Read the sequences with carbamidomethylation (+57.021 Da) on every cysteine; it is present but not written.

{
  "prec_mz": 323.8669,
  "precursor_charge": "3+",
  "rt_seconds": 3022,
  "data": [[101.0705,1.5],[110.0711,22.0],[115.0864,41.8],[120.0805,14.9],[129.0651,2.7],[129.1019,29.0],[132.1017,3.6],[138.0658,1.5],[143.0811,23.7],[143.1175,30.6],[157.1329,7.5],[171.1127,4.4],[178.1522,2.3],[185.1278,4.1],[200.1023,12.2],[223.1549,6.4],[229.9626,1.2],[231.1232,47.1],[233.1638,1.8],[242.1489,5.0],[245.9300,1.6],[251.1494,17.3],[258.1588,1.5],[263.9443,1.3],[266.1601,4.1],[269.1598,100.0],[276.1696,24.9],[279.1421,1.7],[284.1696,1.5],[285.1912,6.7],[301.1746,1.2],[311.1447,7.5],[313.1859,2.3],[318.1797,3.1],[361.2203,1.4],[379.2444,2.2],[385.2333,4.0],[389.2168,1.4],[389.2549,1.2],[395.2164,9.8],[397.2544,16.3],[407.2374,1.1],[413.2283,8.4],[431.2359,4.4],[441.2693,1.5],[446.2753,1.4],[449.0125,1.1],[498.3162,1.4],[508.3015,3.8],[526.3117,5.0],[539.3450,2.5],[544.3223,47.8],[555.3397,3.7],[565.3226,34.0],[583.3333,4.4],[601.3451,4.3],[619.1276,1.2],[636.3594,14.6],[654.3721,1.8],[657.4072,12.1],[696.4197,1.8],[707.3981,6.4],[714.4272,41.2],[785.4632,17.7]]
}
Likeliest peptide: IAAGIFKHL
Estimated confidence: fairly confident
Formula: C47H76N12O10
Calculated mass: 968.5807 Da
Precursor error: -1.9 ppm
Explained intensity: 70%
Bonds covered: 7 of 8
Precursor neutral mass: 968.579 Da
Ion assignments: {"101.0705": "int AG-CO", "110.0711": "immonium H", "115.0864": "int AA-CO", "120.0805": "immonium F", "129.0651": "int AG", "132.1017": "y(1)", "143.0811": "int AA", "143.1175": "int GI-CO", "157.1329": "a(2)", "171.1127": "int GI", "185.1278": "b(2)", "200.1023": "int AAG", "242.1489": "int AGI", "251.1494": "y(2)-H2O", "266.1601": "int KH", "269.1598": "y(2)", "276.1696": "int FK", "285.1912": "a(4)", "313.1859": "b(4)", "318.1797": "int GIF", "379.2444": "y(3)-H2O", "389.2168": "int AGIF", "389.2549": "int IFK", "397.2544": "y(3)", "413.2283": "int FKH", "446.2753": "int GIFK", "526.3117": "y(4)-H2O", "544.3223": "y(4)", "657.4072": "y(5)", "714.4272": "y(6)", "785.4632": "y(7)"}

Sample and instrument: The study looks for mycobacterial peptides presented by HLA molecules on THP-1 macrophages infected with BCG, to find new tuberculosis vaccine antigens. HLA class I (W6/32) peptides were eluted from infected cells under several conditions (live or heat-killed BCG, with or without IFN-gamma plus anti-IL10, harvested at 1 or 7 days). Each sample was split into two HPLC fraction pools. No protease was added before measurement. Instrument: Orbitrap Fusion Lumos.